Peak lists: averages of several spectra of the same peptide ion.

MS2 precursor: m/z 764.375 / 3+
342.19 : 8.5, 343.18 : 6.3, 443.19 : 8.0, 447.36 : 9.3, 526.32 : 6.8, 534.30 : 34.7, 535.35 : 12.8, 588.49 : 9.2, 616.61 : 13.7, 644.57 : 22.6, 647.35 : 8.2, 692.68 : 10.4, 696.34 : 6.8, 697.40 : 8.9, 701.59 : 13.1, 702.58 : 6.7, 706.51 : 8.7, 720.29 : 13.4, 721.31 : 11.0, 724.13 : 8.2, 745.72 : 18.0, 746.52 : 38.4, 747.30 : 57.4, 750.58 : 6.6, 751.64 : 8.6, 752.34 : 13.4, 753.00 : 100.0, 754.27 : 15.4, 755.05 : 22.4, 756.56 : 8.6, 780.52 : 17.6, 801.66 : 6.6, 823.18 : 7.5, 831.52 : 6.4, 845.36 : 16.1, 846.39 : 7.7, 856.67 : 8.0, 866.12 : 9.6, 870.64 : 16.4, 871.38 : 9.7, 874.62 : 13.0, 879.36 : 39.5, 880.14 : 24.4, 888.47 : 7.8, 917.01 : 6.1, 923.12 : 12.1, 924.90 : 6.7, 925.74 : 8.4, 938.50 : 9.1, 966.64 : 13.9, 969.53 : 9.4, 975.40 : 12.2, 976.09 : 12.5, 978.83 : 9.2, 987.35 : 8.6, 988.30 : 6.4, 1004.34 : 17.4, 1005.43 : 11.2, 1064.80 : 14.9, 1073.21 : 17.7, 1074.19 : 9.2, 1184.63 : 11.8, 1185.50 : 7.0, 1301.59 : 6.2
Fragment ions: 342.19 b3, 443.19 b4, 447.36 y4, 526.32 b5-H2O, 534.30 y5, 535.35 y5 iso1, 616.61 y11^2, 644.57 b12^2, 647.35 y6, 701.59 b13^2, 724.13 y13^2, 780.52 y14^2, 823.18 b15^2, 845.36 b8, 846.39 b8 iso1, 870.64 b16-H2O^2, 874.62 y16^2, 879.36 b16^2, 923.12 b17^2, 924.90 y17^2, 975.40 y18^2, 987.35 b18^2 or y9-NH3, 1004.34 y9, 1005.43 y9 iso1, 1073.21 b20^2
Possible peptides:
- NNLTTSTINTNINDQISEGNK | 99%
Formula: C92H155N29O39 | Backbone bonds with an ion: 12 of 20

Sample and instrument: Sample origin: Plasmodium falciparum. Acquired with CID fragmentation. Fragment tolerance: 0.5 m/z.